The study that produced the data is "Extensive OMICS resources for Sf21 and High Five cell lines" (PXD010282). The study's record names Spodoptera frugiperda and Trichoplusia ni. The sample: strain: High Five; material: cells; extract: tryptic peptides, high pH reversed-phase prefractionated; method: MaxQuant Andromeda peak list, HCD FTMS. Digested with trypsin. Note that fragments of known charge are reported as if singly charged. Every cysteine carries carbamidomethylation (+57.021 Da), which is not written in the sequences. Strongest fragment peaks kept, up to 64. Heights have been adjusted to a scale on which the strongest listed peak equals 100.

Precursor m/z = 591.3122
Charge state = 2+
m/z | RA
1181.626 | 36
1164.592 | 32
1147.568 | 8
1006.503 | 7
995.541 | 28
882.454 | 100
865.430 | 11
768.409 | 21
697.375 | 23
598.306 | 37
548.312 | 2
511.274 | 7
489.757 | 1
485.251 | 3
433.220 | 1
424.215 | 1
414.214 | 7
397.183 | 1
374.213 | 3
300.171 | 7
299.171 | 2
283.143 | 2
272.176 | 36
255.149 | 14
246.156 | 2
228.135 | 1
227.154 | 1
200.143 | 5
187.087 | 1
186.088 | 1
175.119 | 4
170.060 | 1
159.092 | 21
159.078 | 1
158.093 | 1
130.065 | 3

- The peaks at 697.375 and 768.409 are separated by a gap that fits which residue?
  Here the gap is 71.034, a match for alanine (A) with its residue mass of 71.037.

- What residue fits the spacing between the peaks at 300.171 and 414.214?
  Spacing 114.043 -> asparagine (N), residue mass 114.043.

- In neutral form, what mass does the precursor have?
  Computed: 1180.610 Da. Method: (m/z − 1.00728) × 2.

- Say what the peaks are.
  175.119 [y1 +R] | 246.156 [y2 +A] | 374.213 [y3 +Q] | 511.274 [y4 +H] | 598.306 [y5 +S] | 697.375 [y6 +V] | 768.409 [y7 +A] | 882.454 [y8 +N] | 995.541 [y9 +L] | 300.171 [b2 +WL] | 414.214 [b3 +N] | 485.251 [b4 +A] | 158.093 [y1-17] | 865.430 [y8-17] | 433.220 [y8-17^2+] | 489.757 [y9-17^2+] | 397.183 [b3-17] | 272.176 [a2] | 1181.626 [p] | 186.088 [int(NA)] | 228.135 [int(LN)] | 299.171 [int(LNA)] | 159.092 [immonium W]

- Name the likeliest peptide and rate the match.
    WLNAVSHQAR (0.99)

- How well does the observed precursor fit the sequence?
  The calculated value is m/z 591.3123, and the resulting error is -0.2 ppm.

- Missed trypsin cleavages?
  Missed cleavages: none.